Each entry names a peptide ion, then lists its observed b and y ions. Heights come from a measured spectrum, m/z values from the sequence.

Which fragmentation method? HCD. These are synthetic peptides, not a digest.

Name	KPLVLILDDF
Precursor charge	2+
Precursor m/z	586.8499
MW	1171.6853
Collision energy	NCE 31
Ion m/z & height [%] & Annotation \\
166.086 & 98 & y1 \\
226.155 & 7 & b2 \\
281.113 & 66 & y2 \\
332.741 & 2 & b6^2 \\
339.239 & 13 & b3 \\
389.283 & 3 & b7^2 \\
396.140 & 11 & y3 \\
438.307 & 38 & b4 \\
446.797 & 2 & b8^2 \\
504.310 & 1 & b9^2 \\
509.224 & 10 & y4 \\
551.392 & 46 & b5 \\
622.308 & 3 & y5 \\
664.476 & 100 & b6 \\
735.392 & 2 & y6 \\
777.560 & 47 & b7 \\
892.587 & 40 & b8 \\
1007.614 & 56 & b9 \\
$$$$

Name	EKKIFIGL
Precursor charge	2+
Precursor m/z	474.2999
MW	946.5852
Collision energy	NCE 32
Ion m/z & height [%] & Annotation \\
132.102 & 100 & y1 \\
189.123 & 97 & y2 \\
302.207 & 7 & y3 \\
386.240 & 15 & b3 \\
408.753 & 12 & b7^2 \\
499.324 & 7 & b4 \\
646.392 & 16 & b5 \\
690.455 & 21 & y6 \\
759.476 & 16 & b6 \\
816.498 & 6 & b7 \\
$$$$

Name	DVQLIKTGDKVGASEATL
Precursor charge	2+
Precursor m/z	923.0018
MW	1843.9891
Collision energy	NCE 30
Ion m/z & height [%] & Annotation \\
132.102 & 2 & y1 \\
215.103 & 19 & b2 \\
233.150 & 10 & y2 \\
304.187 & 2 & y3 \\
343.161 & 100 & b3 \\
456.245 & 71 & b4 \\
569.329 & 16 & b5 \\
638.841 & 3 & y13^2 \\
695.383 & 1 & y14^2 \\
747.388 & 2 & y8 \\
751.925 & 2 & y15^2 \\
771.412 & 4 & b15^2 \\
798.472 & 9 & b7 \\
806.931 & 7 & b16^2 \\
815.954 & 3 & y16^2 \\
855.493 & 2 & b8 \\
857.455 & 7 & b17^2 \\
865.488 & 2 & y17^2 \\
875.483 & 5 & y9 \\
970.520 & 5 & b9 \\
990.510 & 2 & y10 \\
1047.532 & 8 & y11 \\
1098.615 & 4 & b10 \\
1148.579 & 15 & y12 \\
1197.684 & 5 & b11 \\
1254.705 & 2 & b12 \\
1276.674 & 25 & y13 \\
1325.742 & 4 & b13 \\
1389.758 & 8 & y14 \\
1502.842 & 2 & y15 \\
$$$$

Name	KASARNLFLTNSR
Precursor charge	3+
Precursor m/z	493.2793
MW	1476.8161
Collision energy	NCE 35
Ion m/z & height [%] & Annotation \\
175.119 & 9 & y1 \\
200.139 & 2 & b2 \\
262.151 & 1 & y2 \\
314.680 & 1 & b6^2 \\
371.222 & 2 & b7^2 \\
376.194 & 3 & y3 \\
444.756 & 2 & b8^2 \\
477.242 & 14 & y4 \\
560.815 & 1 & y9^2 \\
590.326 & 14 & y5 \\
596.333 & 5 & y10^2 \\
639.849 & 46 & y11^2 \\
675.368 & 100 & y12^2 \\
737.394 & 8 & y6 \\
741.437 & 1 & b7 \\
850.478 & 2 & y7 \\
964.521 & 2 & y8 \\
$$$$

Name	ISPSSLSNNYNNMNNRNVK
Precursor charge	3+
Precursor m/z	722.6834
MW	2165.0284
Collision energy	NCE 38
Ion m/z & height [%] & Annotation \\
147.113 & 69 & y1 \\
201.123 & 80 & b2 \\
246.181 & 8 & y2 \\
360.224 & 9 & y3 \\
385.208 & 24 & b4 \\
472.240 & 8 & b5 \\
495.251 & 11 & y8^2 \\
516.325 & 22 & y4 \\
552.272 & 15 & y9^2 \\
630.368 & 27 & y5 \\
633.804 & 29 & y10^2 \\
690.826 & 16 & y11^2 \\
744.411 & 74 & y6 \\
747.847 & 24 & y12^2 \\
791.363 & 83 & y13^2 \\
847.905 & 18 & y14^2 \\
875.452 & 60 & y7 \\
891.421 & 43 & y15^2 \\
934.937 & 66 & y16^2 \\
983.463 & 25 & y17^2 \\
989.495 & 73 & y8 \\
1103.537 & 100 & y9 \\
1266.601 & 32 & y10 \\
1380.644 & 23 & y11 \\
1494.687 & 10 & y12 \\
1581.719 & 19 & y13 \\
$$$$

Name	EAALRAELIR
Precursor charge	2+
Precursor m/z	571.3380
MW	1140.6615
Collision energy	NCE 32
Ion m/z & height [%] & Annotation \\
175.119 & 100 & y1 \\
201.087 & 15 & b2 \\
272.124 & 16 & b3 \\
288.203 & 6 & y2 \\
371.198 & 2 & b7^2 \\
379.238 & 3 & y6^2 \\
385.208 & 1 & b4 \\
401.287 & 29 & y3 \\
435.780 & 4 & y7^2 \\
471.298 & 5 & y8^2 \\
484.282 & 1 & b9^2 \\
506.817 & 91 & y9^2 \\
530.330 & 9 & y4 \\
541.309 & 13 & b5 \\
601.367 & 42 & y5 \\
612.346 & 4 & b6 \\
741.389 & 29 & b7 \\
854.473 & 35 & b8 \\
967.557 & 40 & b9 \\
$$$$

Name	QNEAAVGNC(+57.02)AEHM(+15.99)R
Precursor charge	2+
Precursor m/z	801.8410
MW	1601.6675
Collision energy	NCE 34
Ion m/z & height [%] & Annotation \\
175.119 & 68 & y1 \\
243.109 & 36 & b2 \\
322.154 & 9 & y2 \\
372.151 & 34 & b3 \\
443.188 & 21 & b4 \\
459.213 & 26 & y3 \\
495.698 & 9 & y8^2 \\
514.226 & 19 & b5 \\
545.232 & 6 & y9^2 \\
588.256 & 19 & y4 \\
659.293 & 6 & y5 \\
819.324 & 6 & y6 \\
933.367 & 9 & y7 \\
990.388 & 100 & y8 \\
1089.456 & 40 & y9 \\
1160.494 & 28 & y10 \\
1231.531 & 32 & y11 \\
$$$$

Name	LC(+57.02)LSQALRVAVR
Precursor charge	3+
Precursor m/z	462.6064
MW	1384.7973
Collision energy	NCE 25
Ion m/z & height [%] & Annotation \\
175.119 & 2 & y1 \\
274.122 & 15 & b2 \\
456.791 & 3 & y8^2 \\
500.307 & 27 & y9^2 \\
556.849 & 100 & y10^2 \\
636.864 & 55 & y11^2 \\
$$$$